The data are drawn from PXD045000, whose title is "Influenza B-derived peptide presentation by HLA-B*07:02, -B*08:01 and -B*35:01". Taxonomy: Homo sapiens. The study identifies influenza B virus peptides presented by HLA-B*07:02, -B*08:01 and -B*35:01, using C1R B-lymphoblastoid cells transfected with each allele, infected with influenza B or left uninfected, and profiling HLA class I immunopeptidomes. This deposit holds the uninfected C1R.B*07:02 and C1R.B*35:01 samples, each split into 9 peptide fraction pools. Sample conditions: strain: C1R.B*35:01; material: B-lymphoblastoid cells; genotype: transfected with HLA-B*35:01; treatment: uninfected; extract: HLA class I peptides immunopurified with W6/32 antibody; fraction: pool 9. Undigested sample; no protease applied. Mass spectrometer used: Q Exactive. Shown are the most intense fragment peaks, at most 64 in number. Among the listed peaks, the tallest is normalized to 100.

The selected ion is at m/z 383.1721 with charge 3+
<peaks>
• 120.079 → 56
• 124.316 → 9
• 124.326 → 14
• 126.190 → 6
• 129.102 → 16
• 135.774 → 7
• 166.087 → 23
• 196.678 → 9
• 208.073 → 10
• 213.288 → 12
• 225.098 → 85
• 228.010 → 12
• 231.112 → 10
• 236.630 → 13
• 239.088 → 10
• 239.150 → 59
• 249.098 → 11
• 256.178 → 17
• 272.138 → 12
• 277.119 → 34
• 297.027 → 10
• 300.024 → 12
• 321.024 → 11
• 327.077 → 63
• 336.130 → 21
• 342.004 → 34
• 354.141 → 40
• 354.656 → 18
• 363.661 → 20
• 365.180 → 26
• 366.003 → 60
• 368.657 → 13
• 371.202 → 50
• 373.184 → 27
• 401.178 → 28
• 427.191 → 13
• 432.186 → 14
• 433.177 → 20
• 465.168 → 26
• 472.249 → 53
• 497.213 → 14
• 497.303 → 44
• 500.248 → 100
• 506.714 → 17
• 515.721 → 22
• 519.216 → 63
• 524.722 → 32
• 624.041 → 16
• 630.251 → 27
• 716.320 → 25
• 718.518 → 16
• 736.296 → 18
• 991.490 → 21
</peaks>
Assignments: 166.087 -> y1 +F; 432.186 -> y3 +HE; 519.216 -> y4 +S; 524.722 -> y8 2+; 256.178 -> b2 +VR; 371.202 -> b3 +D; 500.248 -> b4 +E; 716.320 -> b6 +ES; 427.191 -> b7 2+ +H; 277.119 -> y2-H2O; 630.251 -> y5-H2O; 515.721 -> y8-H2O 2+; 239.150 -> b2-NH3; 120.079 -> b2-NH3 2+; 472.249 -> a4; 336.130 -> int. ESH-H2O; 354.141 -> int. ESH; 401.178 -> int. RDE
Best candidate: VRDEESHEF (confident, 99%)
Elemental formula: C48H70N14O19
Calculated mass: 1146.4942 Da
Precursor error: +0.3 ppm
Backbone bonds with an ion: 8 of 8
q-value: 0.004
Protein's organism: Homo sapiens
Residues the ladder does not order: none